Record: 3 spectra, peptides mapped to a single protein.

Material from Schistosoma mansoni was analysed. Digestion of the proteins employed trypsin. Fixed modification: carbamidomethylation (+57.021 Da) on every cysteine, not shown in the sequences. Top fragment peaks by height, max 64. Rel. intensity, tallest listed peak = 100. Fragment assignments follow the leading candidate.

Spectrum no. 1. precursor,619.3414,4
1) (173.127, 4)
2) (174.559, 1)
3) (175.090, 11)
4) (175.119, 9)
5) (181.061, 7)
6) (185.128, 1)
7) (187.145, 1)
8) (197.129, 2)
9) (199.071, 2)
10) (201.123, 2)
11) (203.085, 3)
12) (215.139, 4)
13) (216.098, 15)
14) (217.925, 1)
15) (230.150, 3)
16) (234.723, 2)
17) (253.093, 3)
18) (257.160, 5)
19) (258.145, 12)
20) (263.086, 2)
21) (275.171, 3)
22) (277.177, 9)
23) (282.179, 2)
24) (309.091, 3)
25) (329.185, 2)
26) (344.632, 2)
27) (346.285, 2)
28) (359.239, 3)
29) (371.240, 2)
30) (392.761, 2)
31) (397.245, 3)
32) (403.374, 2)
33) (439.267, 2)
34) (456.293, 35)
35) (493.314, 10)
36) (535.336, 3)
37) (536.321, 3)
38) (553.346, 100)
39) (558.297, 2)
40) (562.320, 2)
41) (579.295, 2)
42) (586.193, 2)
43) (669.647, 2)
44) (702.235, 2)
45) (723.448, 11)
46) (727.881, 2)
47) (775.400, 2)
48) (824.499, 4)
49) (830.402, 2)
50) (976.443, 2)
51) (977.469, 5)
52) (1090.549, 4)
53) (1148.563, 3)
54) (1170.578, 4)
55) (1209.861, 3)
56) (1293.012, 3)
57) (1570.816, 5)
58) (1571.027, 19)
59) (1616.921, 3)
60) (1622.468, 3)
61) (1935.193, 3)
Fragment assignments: 175.090 [a2] | 175.119 [y1] | 185.128 [int AL] | 187.145 [int LT-CO] | 197.129 [int LT-H2O] | 203.085 [b2] | 215.139 [int LT] | 230.150 [int TK] | 277.177 [y5²⁺] | 282.179 [int PAL] | 359.239 [y3] | 439.267 [y4-NH3] | 456.293 [y4] | 536.321 [y5-NH3] | 553.346 [y5] | 579.295 [b5] | 723.448 [y7] | 824.499 [y8] | 830.402 [b7] | 977.469 [b8] | 1090.549 [b9]
Peptide matches:
  AMTKFNHFLGKFDLTGIPPALR (confident, 99%)

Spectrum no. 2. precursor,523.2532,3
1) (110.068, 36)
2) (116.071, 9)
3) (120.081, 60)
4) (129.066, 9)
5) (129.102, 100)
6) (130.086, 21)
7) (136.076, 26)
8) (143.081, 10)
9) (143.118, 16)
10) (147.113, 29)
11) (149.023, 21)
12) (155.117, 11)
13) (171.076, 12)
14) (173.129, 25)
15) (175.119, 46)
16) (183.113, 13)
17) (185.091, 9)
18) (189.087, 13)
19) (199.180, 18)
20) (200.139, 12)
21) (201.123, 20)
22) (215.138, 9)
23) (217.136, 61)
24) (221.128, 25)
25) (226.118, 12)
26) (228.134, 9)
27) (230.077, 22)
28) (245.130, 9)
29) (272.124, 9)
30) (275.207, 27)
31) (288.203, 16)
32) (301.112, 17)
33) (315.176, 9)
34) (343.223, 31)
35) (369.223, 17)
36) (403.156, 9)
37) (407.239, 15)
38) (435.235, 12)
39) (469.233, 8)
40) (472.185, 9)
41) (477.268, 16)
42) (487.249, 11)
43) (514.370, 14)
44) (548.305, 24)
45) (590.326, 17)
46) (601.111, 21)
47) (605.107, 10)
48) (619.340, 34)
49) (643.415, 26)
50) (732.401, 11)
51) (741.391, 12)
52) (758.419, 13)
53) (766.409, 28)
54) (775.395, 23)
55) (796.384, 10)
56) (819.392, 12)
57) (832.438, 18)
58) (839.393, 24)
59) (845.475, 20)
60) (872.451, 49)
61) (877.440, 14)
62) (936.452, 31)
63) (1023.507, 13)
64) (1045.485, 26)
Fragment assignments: 120.081 [imm(F)] | 129.102 [y1-H2O] | 130.086 [y1-NH3] | 147.113 [y1] | 217.136 [a2] | 245.130 [b2] | 275.207 [y2] | 301.112 [int NDA] | 477.268 [y4] | 548.305 [y5] | 619.340 [y6] | 766.409 [y7] | 877.440 [y8-NH3] | 1023.507 [y9]
Peptide matches:
  MINDAEQFAASDKK (confident, 99%)

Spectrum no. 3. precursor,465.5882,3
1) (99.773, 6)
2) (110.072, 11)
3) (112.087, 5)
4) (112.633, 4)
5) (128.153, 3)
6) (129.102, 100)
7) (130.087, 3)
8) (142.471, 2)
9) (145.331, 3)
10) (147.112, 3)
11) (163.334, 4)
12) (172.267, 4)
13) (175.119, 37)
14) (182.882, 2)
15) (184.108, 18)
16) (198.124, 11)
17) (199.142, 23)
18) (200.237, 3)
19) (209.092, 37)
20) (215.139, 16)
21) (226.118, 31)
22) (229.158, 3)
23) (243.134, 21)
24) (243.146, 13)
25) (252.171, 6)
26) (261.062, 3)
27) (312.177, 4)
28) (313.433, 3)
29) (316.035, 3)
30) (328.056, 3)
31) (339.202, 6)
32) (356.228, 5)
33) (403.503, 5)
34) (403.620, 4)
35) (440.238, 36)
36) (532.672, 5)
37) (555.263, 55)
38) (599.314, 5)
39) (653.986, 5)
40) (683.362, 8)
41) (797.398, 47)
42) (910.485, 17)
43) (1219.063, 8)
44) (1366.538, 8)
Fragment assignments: 110.072 [imm(H)] | 112.087 [imm(R-NH3)] | 175.119 [y1] | 215.139 [int IE-CO] | 226.118 [b2-NH3] | 243.134 [int IE] | 243.146 [b2] | 312.177 [y2] | 339.202 [b3-NH3] | 356.228 [b3] | 440.238 [y3] | 555.263 [y4] | 683.362 [y5] | 797.398 [y6] | 910.485 [y7]
Peptide matches:
  NKIEINKDQHR (confident, 98%)

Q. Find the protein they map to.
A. Putative heat shock protein 70 (Hsp70) (G4V910).

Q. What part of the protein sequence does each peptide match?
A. AMTKFNHFLGKFDLTGIPPALR (466-487), NKIEINKDQHR (517-527), MINDAEQFAASDKK (536-549).

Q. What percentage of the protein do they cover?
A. That is 47 of 648 residues, so 7%.